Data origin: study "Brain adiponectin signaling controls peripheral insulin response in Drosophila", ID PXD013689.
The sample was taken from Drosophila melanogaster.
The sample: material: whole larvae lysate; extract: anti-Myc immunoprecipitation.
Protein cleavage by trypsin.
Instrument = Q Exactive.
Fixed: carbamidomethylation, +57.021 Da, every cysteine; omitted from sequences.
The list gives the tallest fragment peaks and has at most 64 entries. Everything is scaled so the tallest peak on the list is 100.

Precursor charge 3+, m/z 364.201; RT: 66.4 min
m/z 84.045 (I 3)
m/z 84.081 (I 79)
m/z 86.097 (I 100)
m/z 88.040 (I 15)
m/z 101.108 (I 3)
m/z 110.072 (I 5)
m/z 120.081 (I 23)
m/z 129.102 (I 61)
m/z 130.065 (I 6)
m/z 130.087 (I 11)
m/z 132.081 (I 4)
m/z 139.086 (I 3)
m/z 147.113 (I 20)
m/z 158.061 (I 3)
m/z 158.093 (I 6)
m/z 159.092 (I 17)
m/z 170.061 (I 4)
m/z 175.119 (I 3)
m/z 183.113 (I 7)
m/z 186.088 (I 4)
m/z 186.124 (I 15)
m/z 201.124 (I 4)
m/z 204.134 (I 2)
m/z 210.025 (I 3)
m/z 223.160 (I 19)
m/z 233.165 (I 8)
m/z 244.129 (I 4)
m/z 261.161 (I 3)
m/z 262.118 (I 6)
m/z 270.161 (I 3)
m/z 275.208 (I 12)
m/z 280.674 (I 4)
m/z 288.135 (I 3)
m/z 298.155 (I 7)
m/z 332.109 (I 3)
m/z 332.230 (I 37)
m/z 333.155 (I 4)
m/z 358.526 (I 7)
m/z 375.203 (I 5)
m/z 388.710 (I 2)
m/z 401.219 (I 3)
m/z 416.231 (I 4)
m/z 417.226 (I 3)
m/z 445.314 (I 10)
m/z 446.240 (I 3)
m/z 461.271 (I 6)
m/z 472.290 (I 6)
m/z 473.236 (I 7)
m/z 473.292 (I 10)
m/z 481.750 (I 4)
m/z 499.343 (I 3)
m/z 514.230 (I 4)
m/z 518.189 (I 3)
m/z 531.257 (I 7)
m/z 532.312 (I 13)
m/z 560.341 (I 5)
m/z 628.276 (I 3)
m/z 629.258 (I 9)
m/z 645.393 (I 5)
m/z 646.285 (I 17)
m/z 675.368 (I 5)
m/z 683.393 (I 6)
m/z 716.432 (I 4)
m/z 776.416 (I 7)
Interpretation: KWTDDLGKK (99%)
Formula: C49H79N13O15 | Monoisotopic mass: 1089.5819 Da | Intensity explained: 75% | Bonds covered: 8 of 8 | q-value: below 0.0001 | Measured neutral mass: 1089.581 Da | Order not fixed by the main ion series: none
Marked peaks: 84.081 -> immonium K-NH3 | 86.097 -> immonium L/I | 88.040 -> immonium D | 101.108 -> a1 | 129.102 -> y1-H2O | 130.087 -> y1-NH3 | 147.113 -> y1 | 158.093 -> b2 2+ | 159.092 -> immonium W | 186.124 -> internal GK | 223.160 -> y4 2+ | 275.208 -> y2 | 280.674 -> y5 2+ | 288.135 -> internal WT | 298.155 -> b2-NH3 | 332.109 -> internal TDD | 332.230 -> y3 | 358.526 -> parent-NH3 3+ | 388.710 -> y7 2+ | 416.231 -> b3 | 445.314 -> y4 | 473.236 -> y8-NH3 2+ | 481.750 -> y8 2+ | 514.230 -> b4-NH3 | 518.189 -> internal WTDD | 531.257 -> b4 | 560.341 -> y5 | 628.276 -> b5-H2O | 629.258 -> b5-NH3 | 646.285 -> b5 | 675.368 -> y6 | 776.416 -> y7